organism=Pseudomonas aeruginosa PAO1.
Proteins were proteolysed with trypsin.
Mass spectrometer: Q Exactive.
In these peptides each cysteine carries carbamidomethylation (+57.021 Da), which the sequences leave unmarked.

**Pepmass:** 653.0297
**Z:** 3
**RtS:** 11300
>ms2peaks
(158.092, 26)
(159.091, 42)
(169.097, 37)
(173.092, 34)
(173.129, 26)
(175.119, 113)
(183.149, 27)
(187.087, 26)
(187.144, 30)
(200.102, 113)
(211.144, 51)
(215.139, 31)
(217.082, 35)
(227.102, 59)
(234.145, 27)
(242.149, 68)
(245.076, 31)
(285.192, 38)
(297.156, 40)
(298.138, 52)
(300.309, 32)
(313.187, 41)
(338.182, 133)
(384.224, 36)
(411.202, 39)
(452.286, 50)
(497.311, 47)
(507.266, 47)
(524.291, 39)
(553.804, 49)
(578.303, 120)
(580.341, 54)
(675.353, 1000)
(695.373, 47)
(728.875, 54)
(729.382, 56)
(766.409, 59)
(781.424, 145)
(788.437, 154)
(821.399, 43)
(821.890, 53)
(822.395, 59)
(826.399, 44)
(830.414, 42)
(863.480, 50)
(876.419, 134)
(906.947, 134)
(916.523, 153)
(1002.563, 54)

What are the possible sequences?
#1 AGIAALTIEDTLLPAQFGR (near certain)

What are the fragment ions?
m/z 158.09: y1-17
m/z 169.10: internal PA
m/z 175.12: y1
m/z 183.15: internal LP-28
m/z 187.14: internal LT-28
m/z 200.10: internal AQ
m/z 211.14: internal LP
m/z 215.14: internal LT
m/z 217.08: internal DT
m/z 242.15: b3
m/z 245.08: internal ED
m/z 285.19: a4
m/z 297.16: internal PAQ
m/z 313.19: b4
m/z 338.18: y6^2
m/z 384.22: b5
m/z 497.31: b6
m/z 507.27: y4
m/z 578.30: y5
m/z 580.34: b7-18
m/z 675.35: y6
m/z 788.44: y7
m/z 1002.56: y9

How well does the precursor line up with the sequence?
The theoretical m/z is 653.0300, which gives an error of -0.4 ppm.

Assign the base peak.
At m/z 675.353 the ion is y6, which denotes the last 6 residues (PAQFGR), charge 1+.